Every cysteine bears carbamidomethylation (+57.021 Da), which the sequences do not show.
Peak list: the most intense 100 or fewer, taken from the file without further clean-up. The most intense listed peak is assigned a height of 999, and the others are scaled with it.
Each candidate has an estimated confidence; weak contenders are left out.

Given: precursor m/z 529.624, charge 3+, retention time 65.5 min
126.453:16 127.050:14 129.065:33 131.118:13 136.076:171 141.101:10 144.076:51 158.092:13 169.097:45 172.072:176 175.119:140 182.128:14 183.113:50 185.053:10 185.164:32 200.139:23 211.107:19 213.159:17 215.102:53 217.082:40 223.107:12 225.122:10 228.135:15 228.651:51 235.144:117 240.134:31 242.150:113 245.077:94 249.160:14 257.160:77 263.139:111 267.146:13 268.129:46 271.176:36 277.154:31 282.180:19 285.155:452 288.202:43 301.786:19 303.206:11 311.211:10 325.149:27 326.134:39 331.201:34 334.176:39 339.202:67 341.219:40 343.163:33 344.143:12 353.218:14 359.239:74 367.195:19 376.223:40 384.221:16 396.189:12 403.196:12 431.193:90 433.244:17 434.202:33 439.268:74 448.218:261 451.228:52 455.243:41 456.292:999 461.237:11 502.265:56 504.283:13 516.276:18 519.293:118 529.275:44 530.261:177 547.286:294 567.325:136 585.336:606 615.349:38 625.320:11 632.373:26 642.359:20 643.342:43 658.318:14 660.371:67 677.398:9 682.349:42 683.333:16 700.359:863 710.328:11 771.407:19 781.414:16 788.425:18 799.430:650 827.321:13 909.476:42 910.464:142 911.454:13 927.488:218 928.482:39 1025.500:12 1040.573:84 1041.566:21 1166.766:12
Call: NGIYVIQVDEPALR - 99%
PTMs: none
Share of listed intensity explained: 87%
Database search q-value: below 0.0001
Protein's organism: Sordaria macrospora
Observed mass: 1585.850 Da
Residues whose order the peaks leave open: N1-G2
Matched peaks: [(175.119, "y1 +R"), (288.202, "y2 +L"), (359.239, "y3 +A"), (456.292, "y4 +P"), (228.651, "y4 2+"), (585.336, "y5 +E"), (700.359, "y6 +D"), (799.430, "y7 +V"), (927.488, "y8 +Q"), (1040.573, "y9 +I"), (172.072, "b2 +NG"), (285.155, "b3 +I"), (448.218, "b4 +Y"), (547.286, "b5 +V"), (660.371, "b6 +I"), (788.425, "b7 +Q"), (158.092, "y1-NH3"), (271.176, "y2-NH3"), (439.268, "y4-NH3"), (567.325, "y5-H2O"), (682.349, "y6-H2O"), (683.333, "y6-NH3"), (781.414, "y7-H2O"), (909.476, "y8-H2O"), (910.464, "y8-NH3"), (455.243, "y8-H2O 2+"), (267.146, "b3-H2O"), (268.129, "b3-NH3"), (431.193, "b4-NH3"), (642.359, "b6-H2O"), (643.342, "b6-NH3"), (771.407, "b7-NH3"), (144.076, "a2"), (257.160, "a3"), (519.293, "a5"), (632.373, "a6"), (141.101, "internal-PA-CO"), (169.097, "internal-PA"), (185.164, "internal-VI-CO"), (200.139, "internal-QV-CO"), (213.159, "internal-VI"), (215.102, "internal-VD"), (217.082, "internal-DE-CO"), (228.135, "internal-QV"), (235.144, "internal-YV-CO"), (242.150, "internal-IQ"), (245.077, "internal-DE"), (249.160, "internal-IY-CO"), (263.139, "internal-YV"), (277.154, "internal-IY"), (282.180, "internal-PAL"), (326.134, "internal-VDE-H2O"), (334.176, "internal-GIY"), (341.219, "internal-VIQ"), (343.163, "internal-QVD"), (344.143, "internal-VDE"), (376.223, "internal-IYV"), (433.244, "internal-GIYV"), (504.283, "internal-YVIQ"), (136.076, "Y immonium")]

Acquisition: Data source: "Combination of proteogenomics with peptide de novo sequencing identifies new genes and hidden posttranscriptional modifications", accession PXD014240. Species: Sordaria macrospora. The digesting enzyme was trypsin.